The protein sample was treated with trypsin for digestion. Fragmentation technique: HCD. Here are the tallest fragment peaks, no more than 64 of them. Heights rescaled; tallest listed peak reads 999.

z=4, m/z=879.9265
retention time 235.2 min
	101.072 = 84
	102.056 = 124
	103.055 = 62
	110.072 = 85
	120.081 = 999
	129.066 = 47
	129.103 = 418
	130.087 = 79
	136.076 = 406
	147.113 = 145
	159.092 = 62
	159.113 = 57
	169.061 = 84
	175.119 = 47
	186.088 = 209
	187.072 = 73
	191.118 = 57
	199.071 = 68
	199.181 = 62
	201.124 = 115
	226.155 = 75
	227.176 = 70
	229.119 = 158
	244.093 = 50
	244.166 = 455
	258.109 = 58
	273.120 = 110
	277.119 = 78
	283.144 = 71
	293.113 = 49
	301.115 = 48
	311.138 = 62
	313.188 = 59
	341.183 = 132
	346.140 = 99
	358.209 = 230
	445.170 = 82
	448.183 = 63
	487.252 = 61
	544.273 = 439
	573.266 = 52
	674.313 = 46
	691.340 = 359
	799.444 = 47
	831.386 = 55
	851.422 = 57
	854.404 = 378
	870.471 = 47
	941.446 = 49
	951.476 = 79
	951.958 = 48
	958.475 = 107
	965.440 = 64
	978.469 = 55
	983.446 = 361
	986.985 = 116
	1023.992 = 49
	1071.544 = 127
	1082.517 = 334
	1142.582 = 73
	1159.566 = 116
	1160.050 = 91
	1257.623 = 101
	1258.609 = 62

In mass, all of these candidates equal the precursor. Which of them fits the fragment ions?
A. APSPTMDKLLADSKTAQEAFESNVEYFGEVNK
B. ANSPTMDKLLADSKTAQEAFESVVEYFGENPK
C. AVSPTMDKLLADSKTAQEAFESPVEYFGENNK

B, peptide ANSPTMDKLLADSKTAQEAFESVVEYFGENPK. Compare the matched b and y ions: 2 for A, 17 for B and 1 for C.

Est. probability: 99%
Identified fragments:
101.072	immonium Q
102.056	immonium E
120.081	immonium F
129.103	y1-H2O
130.087	y1-NH3
136.076	immonium Y
147.113	y1
169.061	b2-NH3
186.088	b2
187.072	internal-AD
199.181	internal-LL-CO
201.124	internal-VE-CO
226.155	y2-H2O
227.176	internal-LL
229.119	internal-VE
244.093	internal-EN
244.166	y2
258.109	internal-QE
273.120	b3
277.119	internal-FE
283.144	internal-YF-CO
293.113	internal-EY
301.115	internal-GEN
311.138	internal-YF
341.183	y3-NH3
358.209	y3
448.183	internal-FGEN
487.252	y4
544.273	y5
674.313	y6-NH3
691.340	y6
854.404	y7
941.446	b9-NH3
951.476	b18++
958.475	b9
965.440	y8-H2O
978.469	b19-NH3++
983.446	y8
986.985	b19++
1071.544	b10
1082.517	y9
1142.582	b11
1160.050	b22-NH3++
1257.623	b12